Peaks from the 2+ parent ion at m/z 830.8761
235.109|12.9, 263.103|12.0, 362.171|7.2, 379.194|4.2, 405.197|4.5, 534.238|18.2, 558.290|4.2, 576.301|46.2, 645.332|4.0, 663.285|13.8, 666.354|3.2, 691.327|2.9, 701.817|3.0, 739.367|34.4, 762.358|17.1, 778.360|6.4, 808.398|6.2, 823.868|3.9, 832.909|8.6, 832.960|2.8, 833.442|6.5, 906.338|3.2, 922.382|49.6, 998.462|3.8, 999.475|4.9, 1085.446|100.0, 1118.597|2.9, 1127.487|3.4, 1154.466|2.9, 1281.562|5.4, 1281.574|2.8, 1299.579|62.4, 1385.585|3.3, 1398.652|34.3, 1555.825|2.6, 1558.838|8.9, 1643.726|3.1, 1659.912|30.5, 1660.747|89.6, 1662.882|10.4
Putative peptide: DFVK[hydroxyisobutyryl]YC[Carbamidomethyl]VEEEEK
Confidence: 0.90
Calculated mass: 1659.7338 Da
Share of listed intensity explained: 80%
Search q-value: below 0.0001
Protein: General transcription factor II-I (Gtf2i, Q9ESZ8)
Location: 75-86
Peaks accounted for: 405.197 y3 +EEK | 534.238 y4 +E | 663.285 y5 +E | 762.358 y6 +V | 922.382 y7 +C[Carbamidomethyl] | 1085.446 y8 +Y | 1299.579 y9 +K[hydroxyisobutyryl] | 1398.652 y10 +V | 263.103 b2 +DF | 362.171 b3 +V | 576.301 b4 +K[hydroxyisobutyryl] | 739.367 b5 +Y | 998.462 b7 +C[Carbamidomethyl]V | 1385.585 b10 +EEE | 1281.562 y9-H2O | 558.290 b4-H2O | 235.109 a2 | 1660.747 precursor

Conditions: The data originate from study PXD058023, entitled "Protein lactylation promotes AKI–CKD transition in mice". organism=Mus musculus. The sample: material: kidney. The enzyme used for digestion was trypsin. MS/MS acquired on timsTOF Pro. These are deconvoluted peaks, so an ion of higher charge, the precursor included, can appear at its 1+ m/z.